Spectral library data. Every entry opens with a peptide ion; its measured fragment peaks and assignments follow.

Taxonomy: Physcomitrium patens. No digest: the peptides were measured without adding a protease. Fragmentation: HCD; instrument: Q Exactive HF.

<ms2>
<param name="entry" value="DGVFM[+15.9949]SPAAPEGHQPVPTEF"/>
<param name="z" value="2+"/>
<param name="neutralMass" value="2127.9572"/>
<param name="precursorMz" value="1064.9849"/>
<mass_to_charge>168.065 178.202 199.107 204.086 214.118 231.098 240.135 244.129 272.124 277.118 295.111 295.129 310.140 328.151 366.140 382.143 396.175 410.137 419.193 475.220 488.215 493.230 538.232 549.242 566.229 571.251 589.263 621.270 625.267 653.260 689.352 709.891 745.363 788.369 817.408 821.357 828.389 846.422 874.380 875.393 892.388 955.978 956.481 984.488 994.703 1007.999 1011.490 1012.707 1071.522 1072.515 1106.016 1219.568 1237.586 1252.878 1306.485 1308.621 1440.620 1476.712 1563.742 1572.748 1608.743 1619.741 1636.742 1710.778</mass_to_charge>
<ab>9 44 10 22 9 8 5 5 25 16 11 7 10 14 6 10 8 6 12 7 6 100 10 13 13 6 11 6 7 17 10 10 25 11 5 5 8 10 8 9 17 9 37 21 8 6 10 6 7 16 5 7 78 5 5 19 14 54 24 14 6 6 44 6</ab>
<assignment>"" "" "int PT" "" "" "int TE" "int PAA" "a3" "b3" "y2-H2O" "int FM[+15.9949]" "y2" "int PTE-H2O" "int PTE" "" "int FM[+15.9949]S" "y3" "" "b4" "y4-H2O" "" "y4" "a5" "int PEGHQ" "b5" "" "b6-CH4SO" "" "a6" "b6" "y6" "" "" "" "y7" "b8" "b9-CH4SO" "" "b9-H2O" "" "b9" "" "" "" "" "" "y9" "" "" "" "" "y11-H2O" "y11" "" "" "y12" "b14" "y14" "y15" "b16-CH4SO" "a16" "" "b16" "y16"</assignment>
</ms2>
ID confidence: very high

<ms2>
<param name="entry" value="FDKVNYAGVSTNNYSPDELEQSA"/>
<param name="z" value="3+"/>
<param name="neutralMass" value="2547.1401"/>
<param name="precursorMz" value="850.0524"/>
<mass_to_charge>159.077 162.076 168.066 177.087 178.204 183.150 186.076 204.087 211.144 213.087 216.098 240.098 243.134 244.130 258.109 278.114 287.136 288.119 305.146 342.130 358.198 416.215 417.168 418.245 420.260 429.163 455.215 490.267 542.247 580.238 584.258 604.311 646.353 671.291 705.837 712.316 717.391 753.063 767.374 787.369 799.351 831.419 838.409 870.384 886.382 888.394 889.409 895.431 957.426 975.429 977.480 983.931 992.939 994.499 1001.446 1034.499 1058.489 1081.533 1322.627 1340.637 1410.662 1573.724 1643.745 1660.758</mass_to_charge>
<ab>8 15 16 70 12 13 15 19 18 14 10 18 11 8 13 9 29 15 26 34 46 35 10 10 9 12 23 11 13 11 22 14 100 12 9 18 15 16 17 11 28 24 22 12 9 25 10 32 10 11 26 9 12 63 20 13 11 13 15 19 9 13 9 25</ab>
<assignment>"y2-H2O" "" "" "y2" "" "" "" "" "" "int PD" "int TN" "int EQ-H2O" "int EL" "int DK" "int EQ" "int NY" "y3-H2O" "y3-NH3" "y3" "int PDE" "" "" "" "" "" "int SPDE" "int PDEL" "b4" "" "" "int PDELE" "b5" "" "" "b13²⁺" "int PDELEQ" "" "" "b6" "b14²⁺" "" "" "b7" "y8-H2O" "" "y8" "" "b8" "y9-H2O" "y9" "b9-NH3" "" "b18-NH3²⁺" "b9" "b18²⁺" "" "" "b10" "" "" "b13" "b14" "b15-NH3" "b15"</assignment>
</ms2>
ID confidence: very high

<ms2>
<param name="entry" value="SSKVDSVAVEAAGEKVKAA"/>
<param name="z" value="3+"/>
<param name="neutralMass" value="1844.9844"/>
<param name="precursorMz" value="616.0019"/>
<mass_to_charge>157.097 161.092 169.097 178.200 185.092 229.118 233.113 234.108 264.134 282.145 289.187 313.151 331.161 351.166 369.177 387.230 387.703 398.704 402.235 422.748 432.225 435.719 437.238 450.235 487.269 494.225 501.760 512.235 515.247 535.253 537.278 553.263 557.982 558.276 575.773 586.991 593.793 610.333 684.405 699.332 702.416 703.362 722.885 743.867 745.388 772.419 772.922 773.452 774.400 779.411 780.916 793.375 832.421 843.457 844.487 865.408 873.469 883.417 943.453 961.463 973.532 977.462 1002.511 1145.544</mass_to_charge>
<ab>21 17 14 22 49 15 22 23 13 34 13 14 100 22 49 17 18 12 15 16 14 23 16 45 13 13 24 15 46 15 12 38 17 16 13 14 12 13 18 39 48 22 23 16 16 27 28 33 59 13 38 39 12 15 37 13 24 46 19 60 41 12 15 17</ab>
<assignment>"" "y2" "" "" "" "" "" "" "" "" "y3" "" "" "" "" "y8²⁺" "b8²⁺" "" "b4" "y9²⁺" "" "" "b9²⁺" "" "y10²⁺" "" "b10²⁺" "" "" "" "b11²⁺" "" "y17³⁺" "" "" "y18³⁺" "" "prec-NH3³⁺" "y7-H2O" "" "y7" "b7" "y15²⁺" "" "" "y16²⁺" "y16²⁺+i" "y8" "b8" "b16²⁺" "" "" "" "b17²⁺" "y9" "" "b9" "" "" "" "y10" "" "b10" ""</assignment>
</ms2>
ID confidence: very high

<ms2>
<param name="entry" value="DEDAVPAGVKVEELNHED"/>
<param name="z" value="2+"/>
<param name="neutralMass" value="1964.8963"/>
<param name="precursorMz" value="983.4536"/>
<mass_to_charge>161.081 162.076 163.061 168.066 171.065 173.044 178.194 178.204 186.076 189.076 201.039 204.087 219.050 245.076 276.108 286.140 291.120 329.134 342.203 358.174 360.104 366.141 390.213 400.147 420.260 431.141 463.202 479.191 502.215 514.188 530.211 537.277 545.271 575.320 582.313 587.815 652.346 700.343 707.715 717.384 718.855 765.849 768.394 838.428 842.342 852.411 852.731 874.085 916.937 923.515 934.964 967.509 974.450 974.945 1000.992 1037.565 1112.523 1129.569 1268.607 1339.642 1419.685 1436.701 1566.757 1695.920</mass_to_charge>
<ab>11 6 5 15 5 4 8 29 20 6 5 28 10 10 29 5 4 4 16 5 21 5 11 9 8 65 6 5 10 8 12 4 5 5 4 5 6 5 4 5 49 4 6 6 5 10 5 4 14 4 4 27 6 13 5 7 8 6 6 6 9 100 6 5</ab>
<assignment>"" "" "" "" "" "" "" "" "" "" "" "" "" "b2" "" "int DAV" "" "" "" "" "b3" "" "" "y3" "" "b4" "" "" "a5" "y4" "b5" "" "" "" "" "" "" "" "" "" "y13²⁺" "" "y14²⁺" "" "" "b16²⁺" "" "" "b17²⁺" "" "" "" "prec-H2O²⁺" "prec-NH3²⁺" "" "" "y9" "" "y11" "b13" "y13-NH3" "y13" "b15" ""</assignment>
</ms2>
ID confidence: very high